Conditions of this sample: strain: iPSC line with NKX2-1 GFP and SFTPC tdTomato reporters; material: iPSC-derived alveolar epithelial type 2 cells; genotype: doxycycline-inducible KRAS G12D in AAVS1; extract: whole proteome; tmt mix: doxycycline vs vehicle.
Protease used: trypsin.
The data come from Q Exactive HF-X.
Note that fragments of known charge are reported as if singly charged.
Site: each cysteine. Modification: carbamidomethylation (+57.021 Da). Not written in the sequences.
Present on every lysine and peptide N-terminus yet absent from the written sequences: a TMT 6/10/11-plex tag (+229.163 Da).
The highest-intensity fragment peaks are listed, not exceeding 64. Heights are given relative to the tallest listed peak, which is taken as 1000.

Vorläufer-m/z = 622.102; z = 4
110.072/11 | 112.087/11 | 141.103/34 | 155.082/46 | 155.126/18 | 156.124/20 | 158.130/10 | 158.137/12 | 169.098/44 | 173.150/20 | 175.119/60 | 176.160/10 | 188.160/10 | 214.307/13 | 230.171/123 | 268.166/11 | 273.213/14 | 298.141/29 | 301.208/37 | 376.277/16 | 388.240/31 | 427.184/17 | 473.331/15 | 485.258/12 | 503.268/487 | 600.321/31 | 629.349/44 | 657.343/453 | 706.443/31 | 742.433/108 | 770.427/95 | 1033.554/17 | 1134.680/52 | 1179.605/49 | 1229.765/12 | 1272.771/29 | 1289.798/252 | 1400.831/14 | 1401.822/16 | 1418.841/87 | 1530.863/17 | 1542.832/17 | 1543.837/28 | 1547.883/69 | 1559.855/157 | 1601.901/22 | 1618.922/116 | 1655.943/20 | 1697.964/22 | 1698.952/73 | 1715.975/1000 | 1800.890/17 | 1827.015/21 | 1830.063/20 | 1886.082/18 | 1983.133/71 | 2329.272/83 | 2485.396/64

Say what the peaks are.
y11 1715.975, b3 503.268, b5 657.343, y7 1289.798, whole tag 230.171, y10 1618.922, a6 742.433, b6 770.427, y8 1418.841, y11-NH3 1698.952, y14 1983.133, y9 1547.883, parent 2485.396, y1 175.119, internal PG 155.082, a5 629.349, internal PA 169.098, b1 301.208, internal PA-CO 141.103, y4 706.443, b2 388.240, b4 600.321, internal PAE 298.141, y7-NH3 1272.771, y11-H2O 1697.964, y10-NH3 1601.901, y13 1886.082, internal PAEE 427.184, y9-NH3 1530.863, y8-NH3 1401.822, y8-H2O 1400.831, a1 273.213, b3-H2O 485.258, imm(R-NH3) 112.087, internal PGL 268.166

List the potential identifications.
ASDPGLPAEEPKEKSSR, 99%

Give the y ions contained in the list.
y1, y4, y7, y8, y9, y10, y11, y13 and y14.

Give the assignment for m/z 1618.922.
Ion: y10. m/z: 1618.922. Corresponds to the last 10 residues (AEEPKEKSSR), charge 1+.

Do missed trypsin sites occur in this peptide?
Yes, 2; the enzyme did not cut after K12 and K14.